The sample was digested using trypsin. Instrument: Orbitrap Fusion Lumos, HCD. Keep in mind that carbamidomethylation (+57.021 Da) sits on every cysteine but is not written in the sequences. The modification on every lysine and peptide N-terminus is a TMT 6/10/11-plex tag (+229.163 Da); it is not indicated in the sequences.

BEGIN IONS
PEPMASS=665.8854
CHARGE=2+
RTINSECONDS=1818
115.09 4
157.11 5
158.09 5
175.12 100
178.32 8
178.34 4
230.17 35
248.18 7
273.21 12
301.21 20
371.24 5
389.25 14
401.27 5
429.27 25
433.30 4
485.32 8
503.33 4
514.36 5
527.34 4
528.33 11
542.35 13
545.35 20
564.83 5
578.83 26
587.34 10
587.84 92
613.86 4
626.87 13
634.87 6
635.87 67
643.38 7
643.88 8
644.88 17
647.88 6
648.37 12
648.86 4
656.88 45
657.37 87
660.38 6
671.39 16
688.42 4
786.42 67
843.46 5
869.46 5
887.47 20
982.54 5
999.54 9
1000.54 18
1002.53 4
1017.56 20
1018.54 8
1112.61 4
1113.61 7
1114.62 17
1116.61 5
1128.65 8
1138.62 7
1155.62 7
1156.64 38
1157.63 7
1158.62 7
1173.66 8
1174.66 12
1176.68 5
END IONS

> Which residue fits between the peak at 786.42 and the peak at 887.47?
The interval measures 101.05 and matches threonine (T), residue mass 101.05.

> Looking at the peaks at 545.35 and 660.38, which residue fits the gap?
With a residue mass of 115.03, aspartate (D) matches the gap of 115.03.

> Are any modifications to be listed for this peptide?
No, none to report.

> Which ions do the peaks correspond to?
175.12 [y1]; 545.35 [y4]; 660.38 [y5]; 301.21 [b1]; 429.27 [b2]; 542.35 [b3]; 671.39 [b4]; 786.42 [b5]; 887.47 [b6]; 578.83 [b8^2]; 157.11 [y1-18]; 158.09 [y1-17]; 527.34 [y4-18]; 528.33 [y4-17]; 869.46 [b6-18]; 982.54 [b7-18]; 273.21 [a1]; 401.27 [a2]; 514.36 [a3]; 656.88 [prec-18^2]; 657.37 [prec-17^2]; 371.24 [int. TLR]; 230.17 [intact tag]

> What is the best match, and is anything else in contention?
- AQIEDTLRR: 99%

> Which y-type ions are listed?
y1, y4 and y5.